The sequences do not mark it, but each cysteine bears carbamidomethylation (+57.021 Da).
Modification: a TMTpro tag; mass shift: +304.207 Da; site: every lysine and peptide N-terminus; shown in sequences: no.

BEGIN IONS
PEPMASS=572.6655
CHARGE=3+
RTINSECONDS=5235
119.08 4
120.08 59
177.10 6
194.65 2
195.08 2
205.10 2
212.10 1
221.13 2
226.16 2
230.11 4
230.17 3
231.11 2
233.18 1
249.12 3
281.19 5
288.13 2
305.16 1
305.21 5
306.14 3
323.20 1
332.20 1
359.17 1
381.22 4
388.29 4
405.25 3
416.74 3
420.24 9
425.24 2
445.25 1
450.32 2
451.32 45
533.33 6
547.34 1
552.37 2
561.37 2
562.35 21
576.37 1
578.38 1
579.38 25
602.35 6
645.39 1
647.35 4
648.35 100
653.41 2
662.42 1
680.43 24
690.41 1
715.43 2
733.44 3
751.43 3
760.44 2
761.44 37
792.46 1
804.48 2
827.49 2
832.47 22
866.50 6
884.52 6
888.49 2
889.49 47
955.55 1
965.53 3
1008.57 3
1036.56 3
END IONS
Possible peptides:
- DLDIAGFTQK (99%)
Mods: only the fixed ones
Chemical formula: C65[13C]14H128N14[15N]4O23
Error: -0.2 ppm
Explained intensity: 87%
From protein: Unconventional myosin-XVIIIa (Myo18a, D3ZFD0)
Residues: 1496-1505
Organism: Rattus norvegicus
Residues whose order the peaks leave open: none
Fragment ions:
120.08: F immonium
177.10: internal GF-28
205.10: internal GF
212.10: internal TQ-18
221.13: internal FT-28
226.16: y1(2+)
230.11: internal TQ
231.11: internal FT-18
249.12: internal FT
288.13: internal GFT-18
305.21: whole tag
306.14: internal GFT
332.20: y3-17(2+)
405.25: y4-18(2+)
420.24: b1
451.32: y1
533.33: b2
561.37: y2-18
562.35: y2-17
579.38: y2
648.35: b3
662.42: y3-18
680.43: y3
733.44: a4
761.44: b4
804.48: a5
827.49: y4
832.47: b5
866.50: y5-18
884.52: y5
889.49: b6
955.55: y6
1008.57: a7
1036.56: b7

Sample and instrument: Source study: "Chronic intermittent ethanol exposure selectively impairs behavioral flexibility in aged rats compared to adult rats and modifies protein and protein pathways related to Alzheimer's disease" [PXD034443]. The sample was taken from Rattus norvegicus. Conditions of this sample: material: hippocampus; time: young adult (8 weeks old at start); tmt mix: ethanol gavage and water gavage rats; fraction: 5. The digestion used trypsin. Tandem mass spectra were obtained on Q Exactive HF.